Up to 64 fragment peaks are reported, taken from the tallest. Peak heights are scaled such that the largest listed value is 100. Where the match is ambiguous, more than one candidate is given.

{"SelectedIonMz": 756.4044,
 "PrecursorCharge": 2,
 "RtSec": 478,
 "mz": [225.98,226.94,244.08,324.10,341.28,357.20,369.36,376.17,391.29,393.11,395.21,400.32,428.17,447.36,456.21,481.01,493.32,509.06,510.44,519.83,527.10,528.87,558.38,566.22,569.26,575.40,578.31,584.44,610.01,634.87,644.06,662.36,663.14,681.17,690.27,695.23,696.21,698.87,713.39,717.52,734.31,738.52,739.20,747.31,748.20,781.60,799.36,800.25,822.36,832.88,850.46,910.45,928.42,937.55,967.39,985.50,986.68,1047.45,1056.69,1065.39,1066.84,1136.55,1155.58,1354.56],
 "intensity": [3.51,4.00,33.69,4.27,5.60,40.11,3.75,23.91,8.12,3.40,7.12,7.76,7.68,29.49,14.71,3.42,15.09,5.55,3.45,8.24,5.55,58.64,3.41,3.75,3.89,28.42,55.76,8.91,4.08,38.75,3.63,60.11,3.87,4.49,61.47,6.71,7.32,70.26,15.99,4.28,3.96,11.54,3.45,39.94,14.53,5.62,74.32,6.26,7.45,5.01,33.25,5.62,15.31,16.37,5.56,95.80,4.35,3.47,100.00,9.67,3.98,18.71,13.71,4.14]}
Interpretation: DQLVAGEHSQAK[TMT6plex]
Confidence: 99%
Also possible: n/a
Formula: C61[13C]4H107N18[15N]O22 | Monoisotopic mass: 1510.7943 Da | Mass error: -0.0 ppm | Bonds covered: 11 of 11 | Source protein: Spectrin alpha chain, erythrocytic 1 (Spta1, P08032) | Residues: 1989-2000 | Organism: Mus musculus
Ions assigned: [(376.17, "y1"), (447.36, "y2"), (575.40, "y3"), (662.36, "y4"), (799.36, "y5"), (928.42, "y6"), (985.50, "y7"), (493.32, "y7(2+)"), (1056.69, "y8"), (528.87, "y8(2+)"), (1155.58, "y9"), (578.31, "y9(2+)"), (634.87, "y10(2+)"), (698.87, "y11(2+)"), (244.08, "b2"), (357.20, "b3"), (456.21, "b4"), (584.44, "b6"), (713.39, "b7"), (850.46, "b8"), (937.55, "b9"), (1065.39, "b10"), (1136.55, "b11"), (558.38, "y3-NH3"), (910.45, "y6-H2O"), (519.83, "y8-H2O(2+)"), (225.98, "b2-H2O"), (226.94, "b2-NH3"), (566.22, "b6-H2O"), (1047.45, "b10-H2O"), (428.17, "a4"), (822.36, "a8"), (747.31, "precursor-H2O(2+)"), (800.25, "y5+i"), (986.68, "y7+i")]

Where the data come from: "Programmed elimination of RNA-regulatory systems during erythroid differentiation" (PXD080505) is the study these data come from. Species in the dataset: Homo sapiens and Mus musculus. Sample conditions: material: sorted blood reticulocytes; method: TMT multiplexed, SPS-MS3 with FAIMS; fraction: BPRP fraction 04. Enzymatic digestion was performed using trypsin. The experiment used CID for fragmentation. MS2 resolution: low (0.5 m/z tolerance).